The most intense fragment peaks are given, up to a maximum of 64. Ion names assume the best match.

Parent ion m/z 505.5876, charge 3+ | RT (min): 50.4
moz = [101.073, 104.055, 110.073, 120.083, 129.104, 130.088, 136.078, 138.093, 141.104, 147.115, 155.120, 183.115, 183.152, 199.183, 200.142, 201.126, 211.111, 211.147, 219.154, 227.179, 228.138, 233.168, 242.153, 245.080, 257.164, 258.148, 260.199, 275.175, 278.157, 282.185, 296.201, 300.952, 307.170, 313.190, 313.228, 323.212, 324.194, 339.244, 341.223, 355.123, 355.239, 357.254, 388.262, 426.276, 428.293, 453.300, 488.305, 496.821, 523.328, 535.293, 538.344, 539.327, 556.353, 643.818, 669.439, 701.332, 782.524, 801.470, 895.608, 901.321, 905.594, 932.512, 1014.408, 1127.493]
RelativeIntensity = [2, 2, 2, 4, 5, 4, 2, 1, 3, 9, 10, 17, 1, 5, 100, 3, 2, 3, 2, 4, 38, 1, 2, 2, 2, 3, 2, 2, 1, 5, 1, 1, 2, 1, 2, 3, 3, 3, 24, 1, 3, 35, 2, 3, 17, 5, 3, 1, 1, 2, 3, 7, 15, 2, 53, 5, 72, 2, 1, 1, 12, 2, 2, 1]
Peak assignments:
- y1, 147.115
- y2, 275.175
- y2++, 138.093
- y3, 388.262
- y6, 801.470
- y7, 932.512
- y8++, 535.293
- y10++, 643.818
- y11++, 701.332
- b8, 1014.408
- b9, 1127.493
- y1-H2O, 129.104
- y1-NH3, 130.088
- y2-H2O, 257.164
- b2-H2O, 211.111
- a2, 201.126
- a3, 258.148
- immonium Q, 101.073
- immonium M, 104.055
- immonium H, 110.073
Assignment: LDGC(+57.02)HMWNLLQK 0.90
Mods: carbamidomethylation on C4 | Chemical formula: C66H103N19O18S2 | Theoretical neutral mass: 1513.7170 Da | Error: +15.8 ppm | Intensity explained: 10% | Backbone bonds with an ion: 9 of 11 | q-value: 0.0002 | Protein match: Carbamoyl-phosphate synthase small subunit (CKN69_01940, A0A5F0MX12) | Neutral mass: 1513.741 Da | Order not fixed by the main ion series: G3-C4, W7-N8
Further peaks fit a co-eluting peptide: NLLLQAPLK [z=2] - b2 228.138, y2 260.199, b3 341.223, y3 357.254, y4 428.293, y5 556.353, y6 669.439, y7 782.524, y8 895.608

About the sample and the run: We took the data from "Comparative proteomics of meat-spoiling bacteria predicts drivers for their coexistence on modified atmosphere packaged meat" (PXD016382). Conditions of this sample: material: bacterial cells; medium: meat simulation medium; time: exponential growth phase. The digestion used trypsin. Mass spectrometer Q Exactive HF-X, fragmentation HCD.